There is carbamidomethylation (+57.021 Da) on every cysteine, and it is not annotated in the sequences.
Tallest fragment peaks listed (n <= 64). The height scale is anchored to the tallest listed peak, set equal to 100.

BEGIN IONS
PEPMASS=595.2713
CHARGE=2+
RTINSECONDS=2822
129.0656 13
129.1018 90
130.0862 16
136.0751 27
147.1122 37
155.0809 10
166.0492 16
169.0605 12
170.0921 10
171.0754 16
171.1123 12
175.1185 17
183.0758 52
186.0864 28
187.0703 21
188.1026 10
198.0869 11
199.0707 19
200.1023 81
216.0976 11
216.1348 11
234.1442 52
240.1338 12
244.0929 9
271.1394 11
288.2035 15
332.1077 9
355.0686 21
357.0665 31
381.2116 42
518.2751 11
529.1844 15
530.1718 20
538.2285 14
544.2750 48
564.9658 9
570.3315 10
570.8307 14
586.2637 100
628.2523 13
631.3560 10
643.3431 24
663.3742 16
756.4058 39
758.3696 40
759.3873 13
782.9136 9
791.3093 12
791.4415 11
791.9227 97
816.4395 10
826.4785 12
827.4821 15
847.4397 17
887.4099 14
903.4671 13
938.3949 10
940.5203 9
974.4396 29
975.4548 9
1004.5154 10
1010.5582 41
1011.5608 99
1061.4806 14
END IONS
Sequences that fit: {"QSSEDVYFSK": "99%"}
Modifications: none
Theoretical neutral mass: 1188.5299 Da
Mass error: -1.5 ppm
Share of listed intensity explained: 43%
Backbone bonds with an ion: 9 of 9
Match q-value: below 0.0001
Residues whose order the peaks leave open: none
Peak assignments: 129.1018 y1-H2O, 130.0862 y1-NH3, 136.0751 Imm-Y, 147.1122 y1, 188.1026 a2, 198.0869 b2-H2O, 199.0707 b2-NH3, 216.0976 b2, 216.1348 y2-H2O, 234.1442 y2, 332.1077 internal-SED, 381.2116 y3, 529.1844 b5-H2O, 530.1718 b5-NH3, 544.2750 y4, 586.2637 precursor-H2O++, 628.2523 b6-H2O, 643.3431 y5, 758.3696 y6, 887.4099 y7, 938.3949 b8-H2O, 974.4396 y8, 1061.4806 y9

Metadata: This sample is of Cricetulus griseus origin. Sample details: strain: CHO-K1 (monoclonal antibody producing); material: cells; medium: SFM-II; treatment: temperature shift to 31 °C. The protein sample was treated with trypsin for digestion. Instrument and fragmentation method: Orbitrap Eclipse, HCD.